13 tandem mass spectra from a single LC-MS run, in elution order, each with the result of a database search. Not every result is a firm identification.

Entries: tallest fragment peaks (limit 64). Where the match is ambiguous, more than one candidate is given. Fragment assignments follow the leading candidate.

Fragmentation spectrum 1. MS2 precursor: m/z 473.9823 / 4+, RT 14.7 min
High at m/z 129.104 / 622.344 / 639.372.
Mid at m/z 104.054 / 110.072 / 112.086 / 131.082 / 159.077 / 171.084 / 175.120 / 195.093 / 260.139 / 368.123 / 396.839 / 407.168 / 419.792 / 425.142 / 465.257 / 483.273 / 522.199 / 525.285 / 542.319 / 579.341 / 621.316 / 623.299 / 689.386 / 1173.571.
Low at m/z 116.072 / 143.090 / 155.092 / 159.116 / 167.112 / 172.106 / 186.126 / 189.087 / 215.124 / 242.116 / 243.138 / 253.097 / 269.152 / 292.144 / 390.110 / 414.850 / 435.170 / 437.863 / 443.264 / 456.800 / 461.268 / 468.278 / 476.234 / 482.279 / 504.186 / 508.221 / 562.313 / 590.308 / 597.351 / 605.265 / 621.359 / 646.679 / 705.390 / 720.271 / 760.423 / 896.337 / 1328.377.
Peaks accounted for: 639.372 (y6), 622.344 (y6-17), 175.120 (y1), 465.257 (int PGPGR), 368.123 (int HDD), 110.072 (H immonium), 525.285 (y5-17), 407.168 (int PGHD), 260.139 (b2), 425.142 (int GHDD), 542.319 (y5), 112.086 (R-17 immonium), 104.054 (M immonium)
Top candidate: MKVSADTPGHDDPGPGRR - toss-up, 60% or anything else - toss-up, 40%

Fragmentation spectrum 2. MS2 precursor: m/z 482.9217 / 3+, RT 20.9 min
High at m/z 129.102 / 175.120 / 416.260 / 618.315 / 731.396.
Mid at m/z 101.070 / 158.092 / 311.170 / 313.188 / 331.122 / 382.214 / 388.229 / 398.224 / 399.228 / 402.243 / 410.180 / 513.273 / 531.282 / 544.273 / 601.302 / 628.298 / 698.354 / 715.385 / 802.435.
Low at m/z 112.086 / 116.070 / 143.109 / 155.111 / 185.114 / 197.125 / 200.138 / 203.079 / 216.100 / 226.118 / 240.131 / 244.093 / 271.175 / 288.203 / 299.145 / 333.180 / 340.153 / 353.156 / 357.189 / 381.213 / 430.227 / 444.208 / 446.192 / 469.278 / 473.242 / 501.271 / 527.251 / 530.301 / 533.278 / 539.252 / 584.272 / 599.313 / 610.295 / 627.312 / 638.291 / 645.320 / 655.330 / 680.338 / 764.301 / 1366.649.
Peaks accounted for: 618.315 (y5), 731.396 (y6), 416.260 (y3), 175.120 (y1), 158.092 (y1-17), 101.070 (Q immonium), 531.282 (y4), 698.354 (b7-18), 399.228 (y3-17), 331.122 (int SDQ), 628.298 (b6-17), 311.170 (b3-18), 544.273 (b5), 513.273 (y4-18), 802.435 (y7), 601.302 (y5-17), 271.175 (y2-17), 244.093 (int DQ), 645.320 (b6), 527.251 (b5-17), 627.312 (b6-18), 200.138 (b2), 444.208 (int ISDQ), 288.203 (y2), 430.227 (b4), 112.086 (R-17 immonium)
Top candidate: AKETNTAISDQIR - near certain, 98%
Modifications: none | Calculated mass: 1445.7474 Da | Error: -2.9 ppm | Cleavages seen: 10 of 12 | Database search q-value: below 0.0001 | Source protein: Uncharacterized protein (Cgl0535, Q8NSY0) | Location: 304-316 | Residues the ladder does not order: A1-K2, E3-T4

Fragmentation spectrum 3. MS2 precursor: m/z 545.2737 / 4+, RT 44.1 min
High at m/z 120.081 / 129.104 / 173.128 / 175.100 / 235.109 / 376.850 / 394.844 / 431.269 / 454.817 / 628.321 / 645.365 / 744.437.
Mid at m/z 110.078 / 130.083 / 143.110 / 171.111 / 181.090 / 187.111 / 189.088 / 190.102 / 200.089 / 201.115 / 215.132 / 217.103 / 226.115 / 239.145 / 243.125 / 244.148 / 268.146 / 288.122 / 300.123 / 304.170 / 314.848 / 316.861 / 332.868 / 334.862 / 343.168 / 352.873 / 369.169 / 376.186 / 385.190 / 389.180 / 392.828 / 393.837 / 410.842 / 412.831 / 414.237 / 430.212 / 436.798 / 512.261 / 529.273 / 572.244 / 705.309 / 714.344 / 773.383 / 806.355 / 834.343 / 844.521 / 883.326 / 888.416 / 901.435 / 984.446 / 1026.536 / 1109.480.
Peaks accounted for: 744.437 (y6), 645.365 (y5), 120.081 (F immonium), 431.269 (y3), 235.109 (a2), 529.273 (y4-17), 834.343 (b7), 705.309 (b6)
Top candidate: DFNDRGELTSEAVVVDKQR - very likely, 90%
Modifications: none | Calculated mass: 2177.0713 Da | Error: -2.6 ppm | Cleavages seen: 5 of 18 | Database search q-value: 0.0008 | Source protein: DNA topoisomerase 1 (topA, Q8NTJ8) | Location: 253-271 | Residues the ladder does not order: D1-G6, L8-V13, V15-D16, K17-R19

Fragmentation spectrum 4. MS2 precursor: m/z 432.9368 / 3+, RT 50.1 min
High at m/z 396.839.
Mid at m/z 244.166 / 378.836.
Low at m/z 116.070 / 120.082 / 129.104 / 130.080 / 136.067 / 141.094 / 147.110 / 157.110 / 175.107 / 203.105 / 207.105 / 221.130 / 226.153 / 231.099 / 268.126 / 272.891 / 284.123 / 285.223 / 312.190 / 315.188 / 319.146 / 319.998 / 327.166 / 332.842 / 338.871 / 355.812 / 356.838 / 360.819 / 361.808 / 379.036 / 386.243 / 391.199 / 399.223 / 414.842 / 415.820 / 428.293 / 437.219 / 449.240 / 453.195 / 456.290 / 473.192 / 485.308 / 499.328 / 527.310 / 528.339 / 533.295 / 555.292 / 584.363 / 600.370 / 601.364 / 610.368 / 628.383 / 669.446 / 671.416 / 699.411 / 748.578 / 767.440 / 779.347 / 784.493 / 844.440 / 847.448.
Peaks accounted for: 244.166 (y2), 610.368 (b6-18), 671.416 (a7), 386.243 (y4), 129.104 (y1-18), 456.290 (b4), 699.411 (b7), 226.153 (y2-18), 147.110 (y1), 485.308 (y5), 628.383 (b6)
Top candidate: RLSVATALVAAPK - very likely, 90%
Modifications: none | Calculated mass: 1295.7925 Da | Error: -3.0 ppm | Cleavages seen: 7 of 12 | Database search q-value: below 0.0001 | Source protein: ABC-type transporter, duplicated ATPase component (Cgl1079, Q8NRH0) | Location: 378-390 | Residues the ladder does not order: R1-V4, A5-T6

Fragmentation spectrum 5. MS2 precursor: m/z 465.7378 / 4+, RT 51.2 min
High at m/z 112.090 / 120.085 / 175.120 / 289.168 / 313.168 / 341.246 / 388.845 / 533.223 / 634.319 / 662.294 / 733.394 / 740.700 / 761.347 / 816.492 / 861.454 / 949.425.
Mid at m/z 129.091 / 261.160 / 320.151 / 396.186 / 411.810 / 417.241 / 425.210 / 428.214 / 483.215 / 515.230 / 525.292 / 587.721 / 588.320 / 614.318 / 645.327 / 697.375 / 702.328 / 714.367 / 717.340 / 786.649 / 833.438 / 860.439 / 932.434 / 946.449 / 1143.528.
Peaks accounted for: 662.294 (b6), 175.120 (y1), 120.085 (F immonium), 289.168 (y2), 761.347 (b7), 645.327 (y6), 515.230 (b5-18), 588.320 (y5), 860.439 (b8)
Top candidate: FGRGDEVVLNGAGLGENR - very likely, 90%
Modifications: none | Calculated mass: 1858.9286 Da | Error: -3.5 ppm | Cleavages seen: 7 of 17 | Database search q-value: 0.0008 | Source protein: NADPH:quinone reductase and related Zn-dependent oxidoreductases (Cgl2537, Q8NMN4) | Location: 91-108 | Residues the ladder does not order: F1-E6, L9-A12, L14-E16

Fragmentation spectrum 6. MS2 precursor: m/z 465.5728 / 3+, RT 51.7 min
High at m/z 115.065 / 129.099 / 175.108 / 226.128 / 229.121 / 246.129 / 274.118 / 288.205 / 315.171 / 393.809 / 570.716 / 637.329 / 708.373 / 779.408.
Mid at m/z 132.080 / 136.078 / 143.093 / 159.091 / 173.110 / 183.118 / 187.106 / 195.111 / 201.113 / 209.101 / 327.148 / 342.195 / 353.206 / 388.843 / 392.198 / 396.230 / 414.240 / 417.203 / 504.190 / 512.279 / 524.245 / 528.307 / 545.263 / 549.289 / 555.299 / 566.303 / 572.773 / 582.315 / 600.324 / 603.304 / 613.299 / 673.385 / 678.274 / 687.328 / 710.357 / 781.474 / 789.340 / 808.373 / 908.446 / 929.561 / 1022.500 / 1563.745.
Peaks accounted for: 288.205 (y2), 246.129 (a2), 779.408 (y7), 637.329 (y5), 708.373 (y6), 315.171 (int DKA), 274.118 (b2), 566.303 (y4), 159.091 (W immonium), 136.078 (Y immonium), 414.240 (int VDKA), 545.263 (b10-18^2)
Top candidate: SWVDKAAAYDLR - near certain, 99%
Modifications: none | Calculated mass: 1393.6990 Da | Error: -1.7 ppm | Cleavages seen: 6 of 11 | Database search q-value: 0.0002 | Source protein: Exonuclease III (Cgl0671, Q8NSK0) | Location: 281-292 | Residues the ladder does not order: S1-W2, V3-K5, Y9-D10, L11-R12

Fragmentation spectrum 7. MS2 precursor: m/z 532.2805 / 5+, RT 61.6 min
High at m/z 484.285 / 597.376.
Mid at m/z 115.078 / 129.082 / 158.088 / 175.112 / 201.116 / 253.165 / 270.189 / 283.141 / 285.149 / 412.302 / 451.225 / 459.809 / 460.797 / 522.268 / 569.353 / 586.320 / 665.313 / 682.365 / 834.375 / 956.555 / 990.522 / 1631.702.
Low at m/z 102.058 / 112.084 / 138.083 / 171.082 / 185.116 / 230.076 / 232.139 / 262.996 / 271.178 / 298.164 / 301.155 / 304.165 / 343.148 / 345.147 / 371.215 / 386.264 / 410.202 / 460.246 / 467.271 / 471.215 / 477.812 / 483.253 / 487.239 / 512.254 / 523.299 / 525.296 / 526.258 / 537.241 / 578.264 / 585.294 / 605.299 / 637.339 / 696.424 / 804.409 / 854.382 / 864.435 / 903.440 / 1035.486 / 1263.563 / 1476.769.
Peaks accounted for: 484.285 (b4), 597.376 (b5), 682.365 (y7), 253.165 (b2-17), 451.225 (int PPGQA), 270.189 (b2), 283.141 (int PGQ), 230.076 (int GGD), 232.139 (y2)
Top candidate: LRVDLVGGDMAFERRPYPPGQAGR - toss-up, 60% or anything else - toss-up, 40%

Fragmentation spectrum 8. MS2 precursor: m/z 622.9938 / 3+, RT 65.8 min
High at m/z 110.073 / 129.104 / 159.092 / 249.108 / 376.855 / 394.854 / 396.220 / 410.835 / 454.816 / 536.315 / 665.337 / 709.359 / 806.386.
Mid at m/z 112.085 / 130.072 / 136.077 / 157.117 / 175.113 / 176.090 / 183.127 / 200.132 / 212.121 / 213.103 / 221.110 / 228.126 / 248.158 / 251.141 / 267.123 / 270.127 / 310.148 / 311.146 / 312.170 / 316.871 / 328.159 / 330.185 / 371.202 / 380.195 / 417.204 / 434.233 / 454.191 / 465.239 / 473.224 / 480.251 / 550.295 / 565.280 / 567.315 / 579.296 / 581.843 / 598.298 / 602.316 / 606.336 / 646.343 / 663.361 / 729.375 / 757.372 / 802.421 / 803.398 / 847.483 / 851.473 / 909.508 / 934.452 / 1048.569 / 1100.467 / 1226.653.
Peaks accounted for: 110.073 (H immonium), 806.386 (y7), 159.092 (W immonium), 536.315 (b6-18), 248.158 (y2), 802.421 (b8-18), 934.452 (y9), 417.204 (y3-17), 434.233 (y3), 803.398 (b8-17), 310.148 (b4-18), 328.159 (b4)
Top candidate: QGAAILEHLGAPSSTWTK - very likely, 90%
Modifications: none | Calculated mass: 1865.9636 Da | Error: -2.1 ppm | Cleavages seen: 5 of 17 | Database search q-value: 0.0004 | Source protein: NH(3)-dependent NAD(+) synthetase (nadE, Q8NMN7) | Location: 193-210 | Residues the ladder does not order: Q1-A4, I5-L9, G10-A11, P12-T15, T17-K18

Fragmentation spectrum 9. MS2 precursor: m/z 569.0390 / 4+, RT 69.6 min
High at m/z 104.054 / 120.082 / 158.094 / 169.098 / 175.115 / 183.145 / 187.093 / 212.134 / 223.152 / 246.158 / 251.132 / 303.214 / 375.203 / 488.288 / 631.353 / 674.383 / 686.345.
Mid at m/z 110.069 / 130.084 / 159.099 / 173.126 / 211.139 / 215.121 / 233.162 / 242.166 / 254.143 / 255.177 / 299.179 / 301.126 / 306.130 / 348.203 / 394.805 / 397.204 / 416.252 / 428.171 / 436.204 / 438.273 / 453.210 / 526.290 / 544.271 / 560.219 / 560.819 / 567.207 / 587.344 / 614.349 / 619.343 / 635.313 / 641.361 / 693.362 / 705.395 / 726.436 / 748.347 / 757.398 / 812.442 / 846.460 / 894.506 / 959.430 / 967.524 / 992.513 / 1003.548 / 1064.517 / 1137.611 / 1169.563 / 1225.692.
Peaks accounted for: 488.288 (y4), 375.203 (y3), 104.054 (M immonium), 158.094 (y1-17), 246.158 (y2), 674.383 (y6), 110.069 (H immonium), 587.344 (y5), 397.204 (b4), 348.203 (int PIH)
Top candidate: EGLPIHGVHLGQDDMSVLEAR - very likely, 90%
Modifications: none | Calculated mass: 2272.1270 Da | Error: -0.1 ppm | Cleavages seen: 6 of 20 | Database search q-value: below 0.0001 | Source protein: Thiamine-phosphate synthase (thiE, Q8NNY9) | Location: 84-104 | Residues the ladder does not order: E1-P4, I5-M15, A20-R21

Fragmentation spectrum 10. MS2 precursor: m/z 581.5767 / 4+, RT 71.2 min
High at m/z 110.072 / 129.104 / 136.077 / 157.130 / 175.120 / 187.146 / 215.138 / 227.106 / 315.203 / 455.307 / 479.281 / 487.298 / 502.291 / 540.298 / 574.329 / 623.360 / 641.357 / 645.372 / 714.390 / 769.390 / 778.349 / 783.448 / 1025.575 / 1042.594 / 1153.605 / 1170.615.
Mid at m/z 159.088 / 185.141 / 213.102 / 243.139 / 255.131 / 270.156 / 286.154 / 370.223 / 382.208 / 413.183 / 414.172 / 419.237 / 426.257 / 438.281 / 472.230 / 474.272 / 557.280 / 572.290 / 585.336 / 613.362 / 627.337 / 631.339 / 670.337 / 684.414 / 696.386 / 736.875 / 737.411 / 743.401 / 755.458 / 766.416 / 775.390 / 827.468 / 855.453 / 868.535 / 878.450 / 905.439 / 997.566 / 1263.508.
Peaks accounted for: 714.390 (y12^2), 645.372 (y6), 175.120 (y1), 1025.575 (b10), 574.329 (y5), 1153.605 (y10-17), 1170.615 (y10), 623.360 (b6-18), 487.298 (y4), 783.448 (b8), 641.357 (y11-17^2), 286.154 (y2-17), 370.223 (b3), 413.183 (int PEW), 755.458 (a8), 766.416 (b8-17)
Top candidate: RVNIGTAALEKPEWIASAIQR - very likely, 90%
Modifications: none | Calculated mass: 2322.2808 Da | Error: -1.3 ppm | Cleavages seen: 9 of 20 | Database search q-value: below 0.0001 | Source protein: 1-(5-phosphoribosyl)-5-[(5-phosphoribosylamino)methylideneamino] imidazole-4-carboxamide isomerase (hisA, O68602) | Location: 99-119 | Residues the ladder does not order: R1-N3, I4-A8, P12-I15, A18-Q20

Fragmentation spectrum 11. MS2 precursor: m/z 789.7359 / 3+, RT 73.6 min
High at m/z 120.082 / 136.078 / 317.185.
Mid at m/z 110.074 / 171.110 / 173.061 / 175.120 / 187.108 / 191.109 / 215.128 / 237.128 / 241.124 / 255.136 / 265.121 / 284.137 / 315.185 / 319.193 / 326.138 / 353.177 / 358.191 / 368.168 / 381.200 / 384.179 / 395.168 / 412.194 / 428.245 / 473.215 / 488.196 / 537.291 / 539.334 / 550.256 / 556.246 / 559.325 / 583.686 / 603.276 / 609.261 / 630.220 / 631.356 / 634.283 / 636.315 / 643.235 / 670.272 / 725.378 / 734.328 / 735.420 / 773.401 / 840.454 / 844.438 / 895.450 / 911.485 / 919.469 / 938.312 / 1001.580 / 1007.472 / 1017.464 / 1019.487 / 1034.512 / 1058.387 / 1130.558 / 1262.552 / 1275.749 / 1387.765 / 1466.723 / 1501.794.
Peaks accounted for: 136.078 (Y immonium), 187.108 (b2), 844.438 (y8), 175.120 (y1), 110.074 (H immonium), 1034.512 (y20^2)
Top candidate: VSIPEANIHGYGLGDVDLAEAAR - toss-up, 60% or anything else - toss-up, 40%

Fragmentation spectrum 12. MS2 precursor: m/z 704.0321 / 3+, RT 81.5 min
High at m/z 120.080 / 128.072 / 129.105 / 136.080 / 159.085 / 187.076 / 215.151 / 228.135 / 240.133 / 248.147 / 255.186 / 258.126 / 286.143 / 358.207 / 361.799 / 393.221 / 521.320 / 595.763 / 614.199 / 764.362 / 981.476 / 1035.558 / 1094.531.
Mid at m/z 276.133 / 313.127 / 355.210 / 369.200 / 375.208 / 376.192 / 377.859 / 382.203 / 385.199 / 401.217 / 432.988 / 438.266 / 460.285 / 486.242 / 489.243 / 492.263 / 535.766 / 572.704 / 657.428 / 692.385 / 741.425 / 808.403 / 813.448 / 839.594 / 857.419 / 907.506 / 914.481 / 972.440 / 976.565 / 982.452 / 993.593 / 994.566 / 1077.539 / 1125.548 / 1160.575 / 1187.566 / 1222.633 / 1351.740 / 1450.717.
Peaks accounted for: 1094.531 (y9), 521.320 (y4), 393.221 (y3), 286.143 (b3), 981.476 (y8), 120.080 (F immonium), 376.192 (y3-17), 1077.539 (y9-17), 1222.633 (y10)
Top candidate: DAVVQFVEKLESEDKFAR - very likely, 90%
Modifications: none | Calculated mass: 2109.0742 Da | Error: +0.1 ppm | Cleavages seen: 6 of 17 | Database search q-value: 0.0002 | Source protein: Polyketide synthase modules and related proteins (Cgl2871, Q8NLR7) | Location: 812-829 | Residues the ladder does not order: D1-V3, V4-E8, E11-D14, F16-R18

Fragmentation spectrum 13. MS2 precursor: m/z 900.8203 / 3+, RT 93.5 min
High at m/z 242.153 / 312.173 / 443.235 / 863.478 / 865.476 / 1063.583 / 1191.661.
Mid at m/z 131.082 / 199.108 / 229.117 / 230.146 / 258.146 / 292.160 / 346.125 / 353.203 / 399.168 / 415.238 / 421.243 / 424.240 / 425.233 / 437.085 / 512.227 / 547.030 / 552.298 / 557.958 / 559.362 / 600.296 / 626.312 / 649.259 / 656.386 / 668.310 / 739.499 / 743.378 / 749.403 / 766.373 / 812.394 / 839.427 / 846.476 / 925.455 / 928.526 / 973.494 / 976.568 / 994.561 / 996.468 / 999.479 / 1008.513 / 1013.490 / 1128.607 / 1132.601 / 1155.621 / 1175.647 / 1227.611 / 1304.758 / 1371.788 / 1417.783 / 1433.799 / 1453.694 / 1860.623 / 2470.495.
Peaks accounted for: 863.478 (y7), 1191.661 (y10), 1063.583 (y9), 443.235 (int PTLM), 242.153 (int GLA), 552.298 (y4), 512.227 (b5-18), 346.125 (int DTE), 976.568 (y8), 229.117 (b2), 749.403 (y6-17), 1304.758 (y11), 996.468 (b10-17), 1013.490 (b10)
Top candidate: LDTEANQGLAAALQIQSIPTLMVFR - very likely, 90%
Modifications: none | Calculated mass: 2699.4316 Da | Error: +2.8 ppm | Cleavages seen: 8 of 24 | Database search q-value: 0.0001 | Source protein: Thioredoxin (Cgl2976, Q8NLG6) | Location: 80-104 | Residues the ladder does not order: L1-D2, T3-A10, A11-Q14, P19-L21, M22-R25

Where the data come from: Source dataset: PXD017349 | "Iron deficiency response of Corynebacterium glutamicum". This sample is of Corynebacterium glutamicum ATCC 13032 origin. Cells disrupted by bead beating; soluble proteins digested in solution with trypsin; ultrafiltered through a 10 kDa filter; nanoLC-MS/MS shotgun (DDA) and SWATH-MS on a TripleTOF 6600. Recorded for this sample: strain: ATCC 13032; genotype: wild type; material: cells; medium: glucose minimal medium; time: late exponential phase; treatment: regular iron; dose: 36 µM iron. Cleaved with trypsin. Spectra were acquired on TripleTOF 6600.